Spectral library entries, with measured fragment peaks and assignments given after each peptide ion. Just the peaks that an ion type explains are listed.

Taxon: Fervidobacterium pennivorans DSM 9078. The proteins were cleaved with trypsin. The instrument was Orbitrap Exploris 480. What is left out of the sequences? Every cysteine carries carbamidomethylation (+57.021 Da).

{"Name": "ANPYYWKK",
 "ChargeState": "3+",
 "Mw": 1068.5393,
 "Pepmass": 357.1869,
 "x": [129.102,159.092,147.113,136.076,130.086,169.061,787.415,442.736,186.087,624.349,275.208,461.287,158.092,424.186,257.197],
 "intensity": [1.000,0.979,0.633,0.409,0.366,0.352,0.299,0.274,0.266,0.234,0.226,0.153,0.134,0.121,0.061],
 "ann": ["y(1)-H2O","immonium W","y(1)","immonium Y","y(1)-NH3","b(2)-NH3","y(5)","y(6) 2+","b(2)","y(4)","y(2)","y(3)","a(2)","PYY internal","y(2)-H2O"]}
Confidence: 0.99

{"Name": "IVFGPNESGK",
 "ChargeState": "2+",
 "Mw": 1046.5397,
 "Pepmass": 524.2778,
 "x": [129.102,185.165,835.393,688.324,120.081,213.160,631.300,147.113,316.155,130.086,934.458,291.166,341.145,420.210,344.666],
 "intensity": [1.000,0.733,0.543,0.448,0.329,0.270,0.199,0.176,0.165,0.146,0.107,0.067,0.066,0.050,0.039],
 "ann": ["y(1)-H2O","a(2)","y(8)","y(7)","immonium F","b(2)","y(6)","y(1)","y(6) 2+","y(1)-NH3","y(9)","y(3)","PNE internal","y(4)","y(7) 2+"]}
Confidence: 0.99

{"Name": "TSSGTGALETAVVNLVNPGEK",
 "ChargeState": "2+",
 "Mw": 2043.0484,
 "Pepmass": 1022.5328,
 "x": [430.230,544.272,1240.688,969.536,1369.731,870.467,1482.816,1068.603,1139.639,643.341,1610.878,756.427,527.241,657.320,562.242,398.167,786.365,129.102,284.123,416.175,958.446,147.112,473.198,333.180,412.223,675.329,804.368,327.203,287.134,212.103,853.438,258.108,276.156,315.130,230.114,976.458,1075.525],
 "intensity": [1.000,0.617,0.479,0.467,0.466,0.386,0.308,0.301,0.293,0.203,0.134,0.130,0.125,0.122,0.112,0.108,0.090,0.088,0.087,0.082,0.081,0.076,0.075,0.074,0.074,0.074,0.066,0.064,0.060,0.060,0.055,0.052,0.050,0.050,0.050,0.049,0.048],
 "ann": ["y(4)","y(5)","y(12)","y(9)","y(13)","y(8)","y(14)","y(10)","y(11)","y(6)","y(16)","y(7)","y(5)-NH3","b(8)-H2O","b(7)","NPGE internal","b(9)-H2O","y(1)-H2O","PGE internal","b(5)-H2O","b(11)-H2O","y(1)","b(6)-H2O","y(3)","y(4)-H2O","b(8)","b(9)","VNL internal","GTGA internal","NP internal","y(8)-NH3","b(3)-H2O","y(2)","b(4)-H2O","TGA internal","b(11)","b(12)"]}
Confidence: 0.99

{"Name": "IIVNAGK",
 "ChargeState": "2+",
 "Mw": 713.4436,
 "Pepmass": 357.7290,
 "x": [199.180,129.102,488.283,147.113,258.145,204.134,275.171,389.215,601.367,227.175,130.086,214.120,185.165,186.123,327.201,372.189,187.107,213.160,285.158,471.258,342.177,186.089],
 "intensity": [1.000,0.454,0.374,0.335,0.334,0.207,0.184,0.165,0.156,0.148,0.134,0.068,0.065,0.049,0.041,0.041,0.038,0.031,0.031,0.028,0.027,0.025],
 "ann": ["a(2)","y(1)-H2O","y(5)","y(1)","y(3)-NH3","y(2)","y(3)","y(4)","y(6)","b(2)","y(1)-NH3","VN internal","IV-CO internal","y(2)-H2O","IVN internal","y(4)-NH3","y(2)-NH3","IV internal","VNA internal","y(5)-NH3","VNAG internal","NA internal"]}
Confidence: 0.99